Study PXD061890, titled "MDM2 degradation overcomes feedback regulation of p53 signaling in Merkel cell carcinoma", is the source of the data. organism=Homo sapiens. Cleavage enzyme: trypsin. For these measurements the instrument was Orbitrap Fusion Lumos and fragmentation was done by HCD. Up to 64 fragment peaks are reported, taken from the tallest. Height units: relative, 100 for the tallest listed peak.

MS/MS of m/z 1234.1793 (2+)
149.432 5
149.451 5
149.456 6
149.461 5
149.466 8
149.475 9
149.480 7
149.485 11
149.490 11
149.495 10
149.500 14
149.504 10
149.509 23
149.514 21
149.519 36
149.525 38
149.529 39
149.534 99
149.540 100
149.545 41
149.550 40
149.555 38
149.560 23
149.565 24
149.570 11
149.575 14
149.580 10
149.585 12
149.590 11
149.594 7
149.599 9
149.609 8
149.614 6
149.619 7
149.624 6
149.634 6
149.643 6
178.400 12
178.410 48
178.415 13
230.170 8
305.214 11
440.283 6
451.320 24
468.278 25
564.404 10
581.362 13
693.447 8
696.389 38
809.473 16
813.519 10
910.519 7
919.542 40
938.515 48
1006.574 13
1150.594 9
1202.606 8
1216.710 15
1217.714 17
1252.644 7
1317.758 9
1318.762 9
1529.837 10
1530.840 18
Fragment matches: 451.320: y_1 | 564.404: y_2 | 693.447: y_3 | 919.542: y_5 | 1006.574: y_6 | 1216.710: y_8 | 1317.758: y_9 | 1529.837: y_11 | 468.278: b_1 | 581.362: b_2 | 696.389: b_3 | 809.473: b_4 | 938.515: b_5 | 1150.594: b_7 | 440.283: a_1 | 910.519: a_5 | 305.214: cleaved tag | 1217.714: y_8 M+1 | 1318.762: y_9 M+1
First choice: (tmtpro)-YIDLEPDTPLSPEELK(tmtpro) (firm)
PTMs: a TMTpro tag on the N-terminus and a TMTpro tag on K16 | Elemental formula: C100[13C]14H181N19[15N]4O36 | Monoisotopic mass: 2466.3391 Da | Explained intensity: 27% | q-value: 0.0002 | Taxon: Homo sapiens | Order not shown by the fragments: P6-D7, P9-L10, P12-E13